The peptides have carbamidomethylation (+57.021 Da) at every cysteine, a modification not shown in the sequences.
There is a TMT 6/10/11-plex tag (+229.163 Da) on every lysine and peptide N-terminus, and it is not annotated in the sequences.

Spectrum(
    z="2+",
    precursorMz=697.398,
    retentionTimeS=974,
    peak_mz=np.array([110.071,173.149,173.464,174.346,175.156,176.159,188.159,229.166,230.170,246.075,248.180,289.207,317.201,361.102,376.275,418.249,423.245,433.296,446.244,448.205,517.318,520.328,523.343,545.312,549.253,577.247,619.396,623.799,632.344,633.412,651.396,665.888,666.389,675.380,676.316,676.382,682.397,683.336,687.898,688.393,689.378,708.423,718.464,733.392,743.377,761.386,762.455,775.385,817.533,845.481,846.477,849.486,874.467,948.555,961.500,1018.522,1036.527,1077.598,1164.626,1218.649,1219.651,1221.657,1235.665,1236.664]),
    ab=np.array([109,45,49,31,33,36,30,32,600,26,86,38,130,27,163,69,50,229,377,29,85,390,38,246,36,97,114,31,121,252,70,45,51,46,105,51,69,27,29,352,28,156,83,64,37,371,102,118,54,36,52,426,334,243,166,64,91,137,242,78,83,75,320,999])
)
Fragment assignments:
mz,ion
230.170,tag ion
849.486,y6
520.328,y3
446.244,b2
761.386,b5
688.393,parent-H2O²⁺
874.467,b6
633.412,y4
545.312,b3
948.555,y7
433.296,y2
961.500,b7
376.275,y1
1077.598,y8
317.201,b1
632.344,b4
762.455,y5
517.318,a3
418.249,a2
733.392,a5
1018.522,b8
846.477,a6
289.207,a1
743.377,b5-H2O
Best candidate: SEVSELSGK (high)
Mods: only the fixed ones
Molecular formula: C54[13C]8H106N12[15N]2O21
Theoretical neutral mass: 1392.7866 Da
Explained intensity: 57%
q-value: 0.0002
Protein: NADPH:adrenodoxin oxidoreductase, mitochondrial (CTHT_0034180, G0S649)
Protein positions: 434-442
Taxon: Chaetomium thermophilum
Order taken from the database: none

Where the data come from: Derived from Thermochaetoides thermophila. Digestion: trypsin. Instrument used: Q Exactive Plus. Fragmentation used: HCD.